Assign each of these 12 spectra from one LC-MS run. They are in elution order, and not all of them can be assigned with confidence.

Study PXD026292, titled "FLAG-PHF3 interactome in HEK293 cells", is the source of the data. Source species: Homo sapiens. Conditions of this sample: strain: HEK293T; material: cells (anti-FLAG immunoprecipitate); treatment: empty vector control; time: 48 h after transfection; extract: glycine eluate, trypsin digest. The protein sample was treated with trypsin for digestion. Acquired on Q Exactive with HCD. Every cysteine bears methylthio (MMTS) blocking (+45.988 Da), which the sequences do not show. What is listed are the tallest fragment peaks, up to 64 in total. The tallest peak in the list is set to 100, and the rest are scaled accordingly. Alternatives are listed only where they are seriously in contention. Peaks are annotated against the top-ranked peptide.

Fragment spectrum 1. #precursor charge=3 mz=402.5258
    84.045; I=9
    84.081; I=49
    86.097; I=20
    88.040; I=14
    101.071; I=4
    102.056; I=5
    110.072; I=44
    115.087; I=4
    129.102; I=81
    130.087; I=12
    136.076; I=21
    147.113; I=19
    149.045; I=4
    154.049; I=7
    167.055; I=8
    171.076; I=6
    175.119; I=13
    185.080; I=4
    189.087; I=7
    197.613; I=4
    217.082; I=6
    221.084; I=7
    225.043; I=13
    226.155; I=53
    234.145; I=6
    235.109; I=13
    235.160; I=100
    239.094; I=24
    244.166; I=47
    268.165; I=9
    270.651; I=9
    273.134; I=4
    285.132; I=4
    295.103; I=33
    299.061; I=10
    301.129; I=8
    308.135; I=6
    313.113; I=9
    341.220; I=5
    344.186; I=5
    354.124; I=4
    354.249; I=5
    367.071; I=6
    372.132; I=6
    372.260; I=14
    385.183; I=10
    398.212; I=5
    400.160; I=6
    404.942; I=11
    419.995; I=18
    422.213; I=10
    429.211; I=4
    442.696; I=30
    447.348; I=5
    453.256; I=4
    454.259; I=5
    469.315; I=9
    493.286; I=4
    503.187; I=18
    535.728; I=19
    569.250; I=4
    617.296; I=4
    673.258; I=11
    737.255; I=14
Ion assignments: 147.113: y1, 244.166: y2, 372.260: y3, 469.315: y4, 235.160: y4++, 372.132: b3, 737.255: b6, 129.102: y1-H2O, 130.087: y1-NH3, 226.155: y2-H2O, 354.249: y3-H2O, 171.076: b2-CH4SO, 308.135: b3-CH4SO, 354.124: b3-H2O, 673.258: b6-CH4SO, 503.187: int. HYSD, 84.081: imm K-NH3, 88.040: imm D, 110.072: imm H, 136.076: imm Y
Rank 1: SM(+15.99)HYSDPKPK
Estimated probability: 90%
Lower-ranked matches: SMH(+15.99)YSDPKPK (prob. 10%)

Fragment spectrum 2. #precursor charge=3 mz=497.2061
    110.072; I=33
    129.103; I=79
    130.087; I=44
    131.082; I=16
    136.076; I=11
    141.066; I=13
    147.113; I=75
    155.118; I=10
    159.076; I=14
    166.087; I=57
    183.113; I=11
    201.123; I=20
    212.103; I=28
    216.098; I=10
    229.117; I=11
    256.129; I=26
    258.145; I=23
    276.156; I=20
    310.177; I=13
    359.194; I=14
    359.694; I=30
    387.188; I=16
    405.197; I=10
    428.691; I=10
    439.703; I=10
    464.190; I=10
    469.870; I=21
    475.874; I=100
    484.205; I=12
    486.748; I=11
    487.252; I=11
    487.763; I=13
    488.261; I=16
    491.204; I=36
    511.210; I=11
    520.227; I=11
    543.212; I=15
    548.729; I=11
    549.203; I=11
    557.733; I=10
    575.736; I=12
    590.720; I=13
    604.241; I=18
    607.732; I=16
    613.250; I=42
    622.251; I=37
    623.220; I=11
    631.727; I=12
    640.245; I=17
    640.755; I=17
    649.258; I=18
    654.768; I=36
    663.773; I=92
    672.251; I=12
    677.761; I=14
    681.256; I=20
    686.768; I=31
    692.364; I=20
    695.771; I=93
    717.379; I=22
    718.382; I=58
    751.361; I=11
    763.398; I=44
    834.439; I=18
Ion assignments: 147.113: y1, 276.156: y2, 405.197: y3, 520.227: y4, 557.733: y9++, 622.251: y10++, 695.771: y11++, 543.212: b9++, 607.732: b10++, 672.251: b11++, 129.103: y1-H2O, 130.087: y1-NH3, 258.145: y2-H2O, 387.188: y3-H2O, 484.205: y8-H2O++, 548.729: y9-H2O++, 613.250: y10-H2O++, 663.773: y11-CH4SO++, 686.768: y11-H2O++, 183.113: b2-CH4SO, 475.874: precursor-CH4SO+++, 491.204: precursor-H2O+++
Rank 1: VM(+15.99)EEEGLKDEEK + a calcium ion in place of two protons (+37.947 Da) (site open)
Estimated probability: 90%

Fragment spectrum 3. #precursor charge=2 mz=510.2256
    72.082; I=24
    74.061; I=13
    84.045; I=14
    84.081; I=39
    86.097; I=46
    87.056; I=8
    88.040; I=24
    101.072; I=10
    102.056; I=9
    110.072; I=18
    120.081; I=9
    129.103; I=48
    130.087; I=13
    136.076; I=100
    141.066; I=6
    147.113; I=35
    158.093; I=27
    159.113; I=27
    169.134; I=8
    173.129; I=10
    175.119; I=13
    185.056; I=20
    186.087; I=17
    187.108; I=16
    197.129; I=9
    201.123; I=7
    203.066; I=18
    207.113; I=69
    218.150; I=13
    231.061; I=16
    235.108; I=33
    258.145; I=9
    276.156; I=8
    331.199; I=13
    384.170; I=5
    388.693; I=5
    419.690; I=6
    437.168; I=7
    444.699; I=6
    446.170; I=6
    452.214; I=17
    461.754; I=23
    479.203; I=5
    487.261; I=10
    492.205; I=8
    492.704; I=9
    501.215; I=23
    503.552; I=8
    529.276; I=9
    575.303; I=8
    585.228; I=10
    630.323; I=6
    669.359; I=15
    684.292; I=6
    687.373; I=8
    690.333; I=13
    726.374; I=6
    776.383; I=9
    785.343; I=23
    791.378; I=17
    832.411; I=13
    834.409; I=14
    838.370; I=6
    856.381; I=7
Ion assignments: 147.113: y1, 331.199: y3, 585.228: y5, 684.292: y6, 785.343: y7, 856.381: y8, 235.108: b2, 129.103: y1-H2O, 130.087: y1-NH3, 687.373: y7-H3PO4, 384.170: y7-H2O++, 838.370: y8-H2O, 419.690: y8-H2O++, 207.113: a2, 501.215: precursor-H2O++, 72.082: imm V, 74.061: imm T, 84.081: imm K-NH3, 136.076: imm Y
Rank 1: YATVSS(+79.97)PSK
Estimated probability: 65%
Lower-ranked matches: YATVS(+79.97)SPSK (prob. 30%)

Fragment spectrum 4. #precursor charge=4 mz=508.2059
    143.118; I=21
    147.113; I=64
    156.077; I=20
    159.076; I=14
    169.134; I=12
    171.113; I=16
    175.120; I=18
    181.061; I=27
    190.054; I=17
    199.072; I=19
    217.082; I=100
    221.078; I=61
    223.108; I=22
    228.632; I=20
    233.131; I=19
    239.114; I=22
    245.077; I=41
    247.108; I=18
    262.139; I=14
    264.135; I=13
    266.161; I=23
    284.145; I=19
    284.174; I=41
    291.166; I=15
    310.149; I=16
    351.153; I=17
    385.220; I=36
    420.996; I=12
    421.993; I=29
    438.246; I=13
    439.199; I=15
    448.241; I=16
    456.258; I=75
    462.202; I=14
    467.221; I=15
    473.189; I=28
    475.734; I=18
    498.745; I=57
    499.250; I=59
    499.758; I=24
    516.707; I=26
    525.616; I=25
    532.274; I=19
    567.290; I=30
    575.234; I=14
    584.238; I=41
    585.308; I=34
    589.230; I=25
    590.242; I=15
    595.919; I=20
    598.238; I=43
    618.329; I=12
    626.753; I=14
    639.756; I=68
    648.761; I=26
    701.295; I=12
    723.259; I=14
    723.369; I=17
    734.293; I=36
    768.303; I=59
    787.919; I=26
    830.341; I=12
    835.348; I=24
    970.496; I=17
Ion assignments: 147.113: y1, 284.174: y2, 385.220: y3, 456.258: y4, 228.632: y4++, 585.308: y5, 734.293: y6, 835.348: y7, 595.919: y14+++, 245.077: b2, 830.341: b6, 473.189: b7++, 516.707: b8++, 598.238: b9++, 648.761: b10++, 723.259: b11++, 266.161: y2-H2O, 438.246: y4-H2O, 567.290: y5-H2O, 284.145: y5-H2O++, 589.230: b9-H2O++, 639.756: b10-H2O++, 217.082: a2, 239.114: int. TH
Rank 1: DEYERHN(+0.98)SYTCEATHK
Estimated probability: 90%

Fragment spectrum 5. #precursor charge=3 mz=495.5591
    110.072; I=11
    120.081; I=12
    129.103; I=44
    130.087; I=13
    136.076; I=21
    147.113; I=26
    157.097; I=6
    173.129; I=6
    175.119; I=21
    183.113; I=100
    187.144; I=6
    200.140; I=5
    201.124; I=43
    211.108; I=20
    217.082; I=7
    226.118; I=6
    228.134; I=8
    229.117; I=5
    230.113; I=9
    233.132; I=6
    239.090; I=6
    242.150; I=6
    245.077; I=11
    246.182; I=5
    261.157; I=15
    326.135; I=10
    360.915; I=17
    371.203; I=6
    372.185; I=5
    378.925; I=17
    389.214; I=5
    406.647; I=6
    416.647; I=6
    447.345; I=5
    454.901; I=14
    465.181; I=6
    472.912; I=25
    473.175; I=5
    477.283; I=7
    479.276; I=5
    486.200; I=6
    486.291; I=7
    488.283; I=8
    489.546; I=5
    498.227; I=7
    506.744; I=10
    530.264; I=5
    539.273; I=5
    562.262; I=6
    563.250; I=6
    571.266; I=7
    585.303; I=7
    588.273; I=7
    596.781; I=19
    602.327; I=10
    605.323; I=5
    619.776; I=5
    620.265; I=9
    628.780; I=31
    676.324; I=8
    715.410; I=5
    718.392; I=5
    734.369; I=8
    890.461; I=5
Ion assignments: 147.113: y1, 261.157: y2, 389.214: y3, 488.283: y4, 602.327: y5, 715.410: y6, 571.266: y9++, 628.780: y10++, 229.117: b2, 129.103: y1-H2O, 130.087: y1-NH3, 371.203: y3-H2O, 372.185: y3-NH3, 585.303: y5-NH3, 539.273: y9-CH4SO++, 562.262: y9-H2O++, 596.781: y10-CH4SO++, 619.776: y10-H2O++, 620.265: y10-NH3++, 211.108: b2-H2O, 326.135: b3-H2O, 201.124: a2
Rank 1: EVDEQM(+15.99)LNVQNK plus a sodium ion in place of a proton (+21.982 Da), site not determined
Estimated probability: 90%

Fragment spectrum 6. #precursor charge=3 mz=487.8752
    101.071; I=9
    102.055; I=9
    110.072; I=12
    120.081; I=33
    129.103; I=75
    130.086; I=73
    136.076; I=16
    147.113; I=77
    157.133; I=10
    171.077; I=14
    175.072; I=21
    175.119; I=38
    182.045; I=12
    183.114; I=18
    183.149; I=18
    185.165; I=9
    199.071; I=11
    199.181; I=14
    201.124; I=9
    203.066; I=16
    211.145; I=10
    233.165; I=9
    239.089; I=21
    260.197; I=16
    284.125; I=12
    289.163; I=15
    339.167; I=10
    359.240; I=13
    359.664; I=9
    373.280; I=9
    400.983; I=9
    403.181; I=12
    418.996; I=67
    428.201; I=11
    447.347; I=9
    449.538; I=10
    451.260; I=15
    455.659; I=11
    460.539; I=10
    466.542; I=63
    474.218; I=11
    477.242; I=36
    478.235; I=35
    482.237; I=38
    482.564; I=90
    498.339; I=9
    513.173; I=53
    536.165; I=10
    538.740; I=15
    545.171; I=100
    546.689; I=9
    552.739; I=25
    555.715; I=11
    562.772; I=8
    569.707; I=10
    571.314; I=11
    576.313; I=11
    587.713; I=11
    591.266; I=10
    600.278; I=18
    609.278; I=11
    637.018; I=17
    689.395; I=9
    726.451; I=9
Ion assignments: 147.113: y1, 260.197: y2, 373.280: y3, 600.278: y10++, 129.103: y1-H2O, 130.086: y1-NH3, 591.266: y10-H2O++, 199.071: b2-CH4SO, 466.542: precursor-CH4SO+++, 101.071: imm Q
Rank 1: DM(+15.99)TSEQLDDILK, carrying a calcium ion in place of two protons (+37.947 Da) at an undetermined site
Estimated probability: 40%
Lower-ranked matches: other (prob. 60%)

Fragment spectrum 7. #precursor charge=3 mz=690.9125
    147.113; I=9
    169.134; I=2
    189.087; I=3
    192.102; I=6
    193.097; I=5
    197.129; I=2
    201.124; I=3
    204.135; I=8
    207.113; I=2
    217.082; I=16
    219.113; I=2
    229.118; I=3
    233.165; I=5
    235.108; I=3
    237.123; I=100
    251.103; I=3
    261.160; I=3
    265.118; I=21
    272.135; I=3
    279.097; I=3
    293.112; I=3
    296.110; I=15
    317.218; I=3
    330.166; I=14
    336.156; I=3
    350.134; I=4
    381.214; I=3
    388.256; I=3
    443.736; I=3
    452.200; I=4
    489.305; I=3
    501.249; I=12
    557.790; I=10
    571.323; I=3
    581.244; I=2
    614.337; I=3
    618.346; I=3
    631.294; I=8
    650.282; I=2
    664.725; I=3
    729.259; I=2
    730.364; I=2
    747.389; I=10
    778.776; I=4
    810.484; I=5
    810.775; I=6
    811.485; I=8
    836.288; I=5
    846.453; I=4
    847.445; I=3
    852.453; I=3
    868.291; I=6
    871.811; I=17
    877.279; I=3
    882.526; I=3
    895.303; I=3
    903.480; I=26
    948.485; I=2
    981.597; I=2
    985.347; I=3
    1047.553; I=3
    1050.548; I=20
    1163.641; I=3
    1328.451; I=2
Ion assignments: 147.113: y1, 296.110: y2, 452.200: y4, 581.244: y5, 877.279: y7, 1328.451: y11, 664.725: y11++, 810.775: y13++, 868.291: y14++, 985.347: y16++, 265.118: b2, 336.156: b3, 778.776: y13-CH4SO++, 836.288: y14-CH4SO++, 895.303: y15-NH3++, 237.123: a2, 350.134: int. YAD
Rank 1: TYADYESVNECM(+15.99)EGVCK + a sodium ion in place of a proton (+21.982 Da) (site open)
Estimated probability: 90%

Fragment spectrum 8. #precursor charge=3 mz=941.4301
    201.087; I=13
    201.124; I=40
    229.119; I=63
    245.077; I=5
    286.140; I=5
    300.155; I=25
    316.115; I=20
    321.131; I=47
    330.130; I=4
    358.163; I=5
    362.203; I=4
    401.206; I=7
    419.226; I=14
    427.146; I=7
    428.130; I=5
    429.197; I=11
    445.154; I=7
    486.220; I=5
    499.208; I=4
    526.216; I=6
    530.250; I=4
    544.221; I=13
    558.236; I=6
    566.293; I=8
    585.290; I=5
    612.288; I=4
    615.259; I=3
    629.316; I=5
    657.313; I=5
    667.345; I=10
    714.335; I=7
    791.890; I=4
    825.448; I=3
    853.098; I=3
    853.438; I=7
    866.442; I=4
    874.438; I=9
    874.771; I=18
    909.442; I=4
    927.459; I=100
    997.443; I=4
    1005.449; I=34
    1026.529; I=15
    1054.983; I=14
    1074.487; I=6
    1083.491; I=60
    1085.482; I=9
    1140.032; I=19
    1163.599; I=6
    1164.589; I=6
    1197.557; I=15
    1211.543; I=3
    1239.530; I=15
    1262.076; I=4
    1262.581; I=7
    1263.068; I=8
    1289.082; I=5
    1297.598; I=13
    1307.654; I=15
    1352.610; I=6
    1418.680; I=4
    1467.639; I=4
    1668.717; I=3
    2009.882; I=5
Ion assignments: -
Rank 1: unidentified

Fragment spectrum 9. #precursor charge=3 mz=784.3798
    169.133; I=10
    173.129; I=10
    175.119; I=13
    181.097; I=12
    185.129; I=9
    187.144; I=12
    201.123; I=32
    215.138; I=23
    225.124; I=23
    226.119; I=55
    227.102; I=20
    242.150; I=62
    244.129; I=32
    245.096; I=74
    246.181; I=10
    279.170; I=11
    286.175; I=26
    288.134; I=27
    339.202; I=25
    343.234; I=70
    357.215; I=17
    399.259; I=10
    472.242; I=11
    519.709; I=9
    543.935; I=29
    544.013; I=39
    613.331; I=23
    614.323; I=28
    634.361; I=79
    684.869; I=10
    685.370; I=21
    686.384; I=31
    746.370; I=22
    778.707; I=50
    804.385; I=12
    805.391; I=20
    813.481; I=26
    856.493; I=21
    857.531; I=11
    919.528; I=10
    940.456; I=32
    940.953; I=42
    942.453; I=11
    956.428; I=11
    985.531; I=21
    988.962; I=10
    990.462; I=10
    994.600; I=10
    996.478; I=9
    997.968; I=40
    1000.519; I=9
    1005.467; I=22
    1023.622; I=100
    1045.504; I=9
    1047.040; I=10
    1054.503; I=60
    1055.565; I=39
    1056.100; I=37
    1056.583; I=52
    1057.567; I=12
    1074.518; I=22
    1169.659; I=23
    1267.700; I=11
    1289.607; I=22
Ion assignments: 246.181: y2, 343.234: y3, 286.175: y5++, 1000.519: y9, 940.456: y17++, 997.968: y18++, 1054.503: y19++, 244.129: b2, 357.215: b3, 472.242: b4, 519.709: b9++, 988.962: y18-H2O++, 1045.504: y19-H2O++, 226.119: b2-H2O, 227.102: b2-NH3, 339.202: b3-H2O, 778.707: precursor-NH3+++, 940.953: y17++ isotope
Rank 1: DKLDGNELDLSLSDLNEVPVK and a calcium ion in place of two protons (+37.947 Da), position not fixed by the fragments
Estimated probability: 40%
Lower-ranked matches: other (prob. 60%)

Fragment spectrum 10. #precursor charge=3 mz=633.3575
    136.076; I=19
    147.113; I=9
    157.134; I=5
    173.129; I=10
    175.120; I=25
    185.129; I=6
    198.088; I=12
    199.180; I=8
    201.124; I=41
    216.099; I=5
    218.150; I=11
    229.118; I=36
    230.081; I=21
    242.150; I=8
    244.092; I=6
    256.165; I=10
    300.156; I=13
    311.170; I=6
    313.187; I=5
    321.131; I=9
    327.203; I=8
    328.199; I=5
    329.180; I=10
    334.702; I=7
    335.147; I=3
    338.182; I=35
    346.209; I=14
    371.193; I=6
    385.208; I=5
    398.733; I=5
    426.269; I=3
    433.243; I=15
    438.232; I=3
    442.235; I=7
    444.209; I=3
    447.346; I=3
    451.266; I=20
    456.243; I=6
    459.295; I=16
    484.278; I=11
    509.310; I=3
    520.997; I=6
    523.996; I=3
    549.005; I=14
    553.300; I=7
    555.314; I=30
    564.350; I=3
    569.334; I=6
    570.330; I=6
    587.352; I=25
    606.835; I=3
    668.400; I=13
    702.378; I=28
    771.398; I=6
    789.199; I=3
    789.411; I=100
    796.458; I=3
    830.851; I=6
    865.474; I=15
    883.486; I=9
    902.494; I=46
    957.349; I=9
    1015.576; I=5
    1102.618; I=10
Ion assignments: 147.113: y1, 218.150: y2, 346.209: y3, 459.295: y4, 587.352: y5, 702.378: y6, 789.411: y7, 902.494: y8, 1015.576: y9, 1102.618: y10, 229.118: b2, 300.156: b3, 371.193: b4, 484.278: b5, 555.314: b6, 668.400: b7, 796.458: b8, 883.486: b9, 328.199: y3-H2O, 329.180: y3-NH3, 570.330: y5-NH3, 771.398: y7-H2O, 606.835: y11-H2O++, 865.474: b9-H2O, 201.124: a2, 157.134: int. AL-CO, 185.129: int. AL, 198.088: int. QS-H2O, 216.099: int. QS, 242.150: int. LQ, 244.092: int. N(+0.98)Q, 256.165: int. AAL, 313.187: int. ALQ, 327.203: int. AALA, 385.208: int. EAAL, 426.269: int. LALQ, 444.209: int. ISN(+0.98)Q
Rank 1: VEAALALQSLISN(+0.98)QIQAK
Estimated probability: 99%

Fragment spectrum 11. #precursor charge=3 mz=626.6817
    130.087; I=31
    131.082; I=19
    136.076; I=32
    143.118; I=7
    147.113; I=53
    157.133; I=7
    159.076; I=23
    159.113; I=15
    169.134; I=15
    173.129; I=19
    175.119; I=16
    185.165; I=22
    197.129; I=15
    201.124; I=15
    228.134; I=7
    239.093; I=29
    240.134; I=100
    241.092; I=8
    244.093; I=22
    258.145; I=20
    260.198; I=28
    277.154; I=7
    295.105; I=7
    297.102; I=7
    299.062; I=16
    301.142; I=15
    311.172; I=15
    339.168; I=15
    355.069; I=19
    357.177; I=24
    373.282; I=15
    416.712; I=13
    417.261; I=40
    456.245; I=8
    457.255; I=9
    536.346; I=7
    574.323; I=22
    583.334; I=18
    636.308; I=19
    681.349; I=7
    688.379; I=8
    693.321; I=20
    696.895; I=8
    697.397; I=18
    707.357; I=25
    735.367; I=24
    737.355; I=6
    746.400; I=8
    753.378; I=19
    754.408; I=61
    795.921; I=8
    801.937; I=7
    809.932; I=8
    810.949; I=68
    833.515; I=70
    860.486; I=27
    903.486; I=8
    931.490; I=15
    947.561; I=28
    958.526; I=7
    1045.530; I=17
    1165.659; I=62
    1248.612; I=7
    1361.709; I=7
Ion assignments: -
Rank 1: unassigned

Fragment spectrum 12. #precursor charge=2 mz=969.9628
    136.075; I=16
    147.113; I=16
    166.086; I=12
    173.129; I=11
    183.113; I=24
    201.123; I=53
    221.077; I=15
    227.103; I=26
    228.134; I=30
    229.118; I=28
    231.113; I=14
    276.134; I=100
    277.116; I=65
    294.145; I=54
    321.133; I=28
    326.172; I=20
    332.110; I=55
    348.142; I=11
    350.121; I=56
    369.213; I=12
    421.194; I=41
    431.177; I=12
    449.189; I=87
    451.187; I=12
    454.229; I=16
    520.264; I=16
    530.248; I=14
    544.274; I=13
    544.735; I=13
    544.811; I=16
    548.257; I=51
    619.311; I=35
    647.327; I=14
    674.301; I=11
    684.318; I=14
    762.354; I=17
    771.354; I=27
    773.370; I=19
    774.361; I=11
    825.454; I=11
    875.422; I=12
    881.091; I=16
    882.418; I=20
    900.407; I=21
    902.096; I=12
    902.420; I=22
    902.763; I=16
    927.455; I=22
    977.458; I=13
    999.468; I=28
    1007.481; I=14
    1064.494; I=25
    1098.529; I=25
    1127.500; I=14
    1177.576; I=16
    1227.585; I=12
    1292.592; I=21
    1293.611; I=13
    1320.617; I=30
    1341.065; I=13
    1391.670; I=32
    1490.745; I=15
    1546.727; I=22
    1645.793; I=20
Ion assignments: 166.086: y1, 294.145: y2, 619.311: y5, 977.458: y8, 1064.494: y9, 1177.576: y10, 1292.592: y11, 1391.670: y12, 1490.745: y13, 201.123: b2, 350.121: b3, 449.189: b4, 548.257: b5, 647.327: b6, 762.354: b7, 1320.617: b12, 1546.727: b14, 1645.793: b15, 276.134: y2-H2O, 277.116: y2-NH3, 183.113: b2-H2O, 332.110: b3-H2O, 431.177: b4-H2O, 530.248: b5-H2O, 173.129: a2, 421.194: a4, 520.264: a5, 227.103: int. PE, 228.134: int. VQ, 229.118: int. DI, 326.172: int. PEV, 348.142: int. CVV, 454.229: int. PEVQ
Rank 1: VTCVVVDISKDDPEVQF
Estimated probability: 99%